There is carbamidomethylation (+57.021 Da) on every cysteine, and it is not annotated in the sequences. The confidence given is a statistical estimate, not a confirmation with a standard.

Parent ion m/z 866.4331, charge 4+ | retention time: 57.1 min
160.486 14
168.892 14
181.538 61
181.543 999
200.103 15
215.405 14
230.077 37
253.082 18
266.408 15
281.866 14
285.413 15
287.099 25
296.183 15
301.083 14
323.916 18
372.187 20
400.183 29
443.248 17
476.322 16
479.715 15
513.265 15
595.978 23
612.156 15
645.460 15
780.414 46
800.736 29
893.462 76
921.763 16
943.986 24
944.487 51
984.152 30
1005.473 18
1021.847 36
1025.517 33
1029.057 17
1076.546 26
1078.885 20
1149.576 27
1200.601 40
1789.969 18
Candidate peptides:
#1 NDGIIYSTSLTFTYTPEPGPRPHCSAAGAILR (prob. 90%)
Modifications: only the fixed ones
Formula: C153H236N42O48S
Theoretical neutral mass: 3461.7038 Da
Intensity explained: 25%
Bond coverage: 9 of 31
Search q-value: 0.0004
Organism: Homo sapiens
Measured neutral mass: 3461.703 Da
Residues the ladder does not order: N1-D2, Y6-T11, F12-T13, P16-E17, P18-R32
Labelled peaks:
- internal AAG, 200.103
- b2+, 230.077
- b3+, 287.099
- a4+, 372.187
- b4+, 400.183
- b5+, 513.265
- y17+++, 595.978
- y15++, 780.414
- y17++, 893.462
- y18++, 943.986
- y18++ iso1, 944.487
- y27+++, 984.152
- y28+++, 1021.847
- y19++, 1025.517
- y21++, 1149.576

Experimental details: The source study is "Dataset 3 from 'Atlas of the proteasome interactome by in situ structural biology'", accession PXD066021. Sampled organism(s): Homo sapiens. Experimental condition: strain: HCT116; material: cells; genotype: RPN11 biotin-TEV tagged knock-in; treatment: in situ SDA UV crosslinking. Protease: trypsin. Acquisition was done on Orbitrap Eclipse.